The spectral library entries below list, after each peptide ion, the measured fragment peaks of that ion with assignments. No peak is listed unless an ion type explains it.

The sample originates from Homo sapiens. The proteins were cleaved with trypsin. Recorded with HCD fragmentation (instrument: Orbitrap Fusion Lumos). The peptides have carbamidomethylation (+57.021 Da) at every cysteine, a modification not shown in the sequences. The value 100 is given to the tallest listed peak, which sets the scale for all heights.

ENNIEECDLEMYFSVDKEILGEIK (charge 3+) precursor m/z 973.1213
226.082	38	b2-H2O
244.093	59	b2
260.197	32	y2
340.125	93	b3-H2O
341.109	21	b3-NH3
358.136	77	b3
446.261	37	y4
453.209	24	b4-H2O
471.220	18	b4
559.345	23	y5
672.429	16	y6
801.472	15	y7
836.435	15	y14 2+
929.566	22	y8
957.499	19	y16 2+
1015.013	21	y17 2+
1044.594	29	y9
1095.028	44	y18 2+
1095.530	65	y18 2+ iso1
1143.662	15	y10
1150.545	16	y19-H2O 2+
1159.549	48	y19 2+
1215.065	26	y20-H2O 2+
1224.071	100	y20 2+
1230.694	50	y11
1280.613	21	y21 2+
1377.762	52	y12
1540.824	48	y13
1671.864	27	y14
1800.905	16	y15
How sure: 99%

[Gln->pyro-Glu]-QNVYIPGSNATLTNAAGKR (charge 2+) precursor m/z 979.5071
136.075	10	imm(Y)
175.118	2	y1
297.155	6	a3
325.150	28	b3
360.235	1	y3
427.194	2	internal-PGSNA
460.219	16	a4
488.214	32	b4
573.304	2	a5
601.298	3	b5
616.351	1	y6
670.358	3	y14-H2O 2+
670.852	4	y14-NH3 2+
679.362	38	y14 2+
717.400	3	y7
735.905	5	y15 2+
830.484	3	y8
931.532	5	y9
1002.568	2	y10
1116.610	3	y11
1203.643	2	y12
1260.666	4	y13
1339.706	2	y14-H2O
1340.691	5	y14-NH3
1357.718	100	y14
1470.800	3	y15
How sure: 99%

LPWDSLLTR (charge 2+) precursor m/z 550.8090
159.092	6	imm(W)
175.119	3	y1
183.149	12	a2
211.144	7	b2
256.144	9	internal-PW-CO
276.167	2	y2
284.139	10	internal-PW
302.114	1	internal-WD
389.251	4	y3
397.223	1	b3
399.166	5	internal-PWD
437.227	6	y7-NH3 2+
445.740	2	y7 2+
485.261	2	y8-H2O 2+
494.266	100	y8 2+
502.334	3	y4
512.250	2	b4
581.269	2	b5-H2O
589.367	18	y5
686.382	1	y6-H2O
704.393	41	y6
712.366	1	b6
890.472	60	y7
987.524	14	y8
How sure: 99%

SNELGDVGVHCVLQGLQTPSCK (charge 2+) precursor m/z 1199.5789
202.082	10	b2
307.143	20	y2
331.124	19	b3
394.175	11	y3
473.217	10	y4-H2O
491.228	100	y4
592.275	31	y5
616.257	8	b6
720.334	12	y6
833.417	6	y7
890.439	24	y8
891.952	14	y16 2+
892.453	20	y16 2+ iso1
1001.473	6	y9-NH3
1008.474	14	b10
1018.498	11	y9
1131.581	16	y10
1168.503	11	b11
1190.571	9	precursor-H2O 2+
1191.071	33	precursor-NH3 2+
1230.649	8	y11
1267.571	12	b12
1380.655	14	b13
1390.678	17	y12
1508.713	14	b14
1509.716	15	y13-H2O
1527.737	24	y13
1678.820	10	b16
1679.820	12	b16 iso1
1683.826	14	y15
1684.829	18	y15 iso1
1806.876	11	b17
1807.878	14	b17 iso1
1890.913	10	b18-NH3
1907.921	10	b18
1908.923	17	b18 iso1
How sure: 99%

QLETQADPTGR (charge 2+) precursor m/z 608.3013
175.119	11	y1
214.155	20	a2
224.139	8	b2-H2O
225.123	8	b2-NH3
242.150	11	b2
354.166	8	b3-NH3
371.192	7	b3
430.241	100	y4
545.267	24	y5
599.296	68	precursor-H2O 2+
616.305	33	y6
744.363	22	y7
768.352	16	b7-H2O
845.411	39	y8
974.453	47	y9
How sure: 99%